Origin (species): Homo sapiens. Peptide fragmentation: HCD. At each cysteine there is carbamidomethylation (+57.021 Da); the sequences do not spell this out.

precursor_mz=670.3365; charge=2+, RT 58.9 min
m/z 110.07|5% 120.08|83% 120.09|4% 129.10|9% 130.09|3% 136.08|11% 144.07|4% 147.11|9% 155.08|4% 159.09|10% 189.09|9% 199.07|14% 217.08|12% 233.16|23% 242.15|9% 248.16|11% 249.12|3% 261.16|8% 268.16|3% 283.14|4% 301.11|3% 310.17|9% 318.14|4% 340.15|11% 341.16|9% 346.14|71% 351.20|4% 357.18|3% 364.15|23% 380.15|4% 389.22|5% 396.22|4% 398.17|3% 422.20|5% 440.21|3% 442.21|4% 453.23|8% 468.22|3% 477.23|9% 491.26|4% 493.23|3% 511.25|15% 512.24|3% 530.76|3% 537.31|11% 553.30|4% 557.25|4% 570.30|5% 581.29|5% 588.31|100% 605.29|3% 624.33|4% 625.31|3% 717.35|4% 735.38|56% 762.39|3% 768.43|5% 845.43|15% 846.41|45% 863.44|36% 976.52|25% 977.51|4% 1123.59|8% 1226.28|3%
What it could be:
#1 DTFIQFPGWTK | 99%
Modifications: none | Chemical formula: C65H90N14O17 | Explained intensity: 79% | Observed mass: 1338.658 Da | Residues the ladder does not order: D1-T2, G8-W9
Peak labels: imm. F (120.08) | y1-H2O (129.10) | y1-NH3 (130.09) | y1 (147.11) | int. PG (155.08) | imm. W (159.09) | a2 (189.09) | b2-H2O (199.07) | b2 (217.08) | int. FI-CO (233.16) | int. IQ (242.15) | y2 (248.16) | int. TF (249.12) | int. FI (261.16) | int. PGW (341.16) | b3-H2O (346.14) | b3 (364.15) | int. FIQ (389.22) | int. PGWT (442.21) | b4 (477.23) | y4 (491.26) | y9-H2O++ (553.30) | y5-H2O (570.30) | y5 (588.31) | b5 (605.29) | y6 (735.38) | y7-H2O (845.43) | y7-NH3 (846.41) | y7 (863.44) | y8 (976.52) | y9 (1123.59)